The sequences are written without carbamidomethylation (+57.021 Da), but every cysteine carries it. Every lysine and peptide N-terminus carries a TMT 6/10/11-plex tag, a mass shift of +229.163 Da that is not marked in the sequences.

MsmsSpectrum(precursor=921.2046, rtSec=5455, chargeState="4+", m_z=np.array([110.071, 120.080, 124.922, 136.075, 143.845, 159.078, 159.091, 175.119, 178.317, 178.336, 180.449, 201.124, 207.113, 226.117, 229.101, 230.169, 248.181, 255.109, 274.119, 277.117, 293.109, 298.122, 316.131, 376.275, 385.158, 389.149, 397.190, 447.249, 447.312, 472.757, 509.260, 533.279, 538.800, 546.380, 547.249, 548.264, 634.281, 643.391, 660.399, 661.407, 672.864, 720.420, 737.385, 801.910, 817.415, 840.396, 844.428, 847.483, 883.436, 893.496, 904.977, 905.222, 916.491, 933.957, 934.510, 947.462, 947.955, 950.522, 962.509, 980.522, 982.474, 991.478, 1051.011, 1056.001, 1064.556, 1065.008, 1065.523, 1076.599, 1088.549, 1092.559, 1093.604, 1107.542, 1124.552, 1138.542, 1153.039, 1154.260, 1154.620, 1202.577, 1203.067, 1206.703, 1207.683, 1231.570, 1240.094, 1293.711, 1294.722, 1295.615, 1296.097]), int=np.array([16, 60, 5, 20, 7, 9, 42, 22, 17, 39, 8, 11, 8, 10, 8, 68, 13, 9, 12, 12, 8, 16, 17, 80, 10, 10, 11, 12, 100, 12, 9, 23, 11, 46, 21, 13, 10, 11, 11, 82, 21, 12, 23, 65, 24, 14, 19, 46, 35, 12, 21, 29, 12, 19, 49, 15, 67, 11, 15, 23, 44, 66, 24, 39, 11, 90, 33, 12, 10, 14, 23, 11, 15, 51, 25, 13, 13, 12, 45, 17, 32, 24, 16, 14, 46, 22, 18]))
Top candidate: TSDSYGFKEEYESFFEGQSASWDVAK - confident, 99%
Mods: only the fixed ones
Monoisotopic mass: 3680.7767 Da
Explained intensity: 58%
Backbone bonds with an ion: 19 of 25
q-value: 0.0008
Source protein: Receptor-type tyrosine-protein phosphatase kappa (PTPRK, Q15262)
Protein's organism: Homo sapiens
Order not shown by the fragments: T1-D3, S4-G6, F7-K8, S19-A20
Ion assignments: 120.080 = F immonium, 136.075 = Y immonium, 159.078 = internal SA, 159.091 = W immonium, 230.169 = tag ion, 274.119 = internal SW, 277.117 = internal FE, 376.275 = y1, 447.312 = y2, 533.279 = b3, 546.380 = y3, 643.391 = y4-18, 661.407 = y4, 672.864 = b8(2+), 737.385 = b9(2+), 801.910 = b10(2+), 840.396 = b6, 847.483 = y5, 883.436 = b11(2+), 934.510 = y6, 947.955 = b12(2+), 982.474 = b13-18(2+), 991.478 = b13(2+), 1056.001 = b14-18(2+), 1065.008 = b14(2+), 1138.542 = b15(2+), 1203.067 = b16(2+), 1231.570 = b17(2+), 1295.615 = b18(2+)

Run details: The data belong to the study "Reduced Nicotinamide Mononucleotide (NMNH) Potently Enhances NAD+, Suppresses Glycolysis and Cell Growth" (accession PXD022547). Source species: Homo sapiens. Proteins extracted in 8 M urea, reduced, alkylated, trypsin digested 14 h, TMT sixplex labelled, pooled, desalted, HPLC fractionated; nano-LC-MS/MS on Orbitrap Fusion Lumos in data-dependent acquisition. Cleaved with trypsin. Acquired on Orbitrap Fusion Lumos with HCD.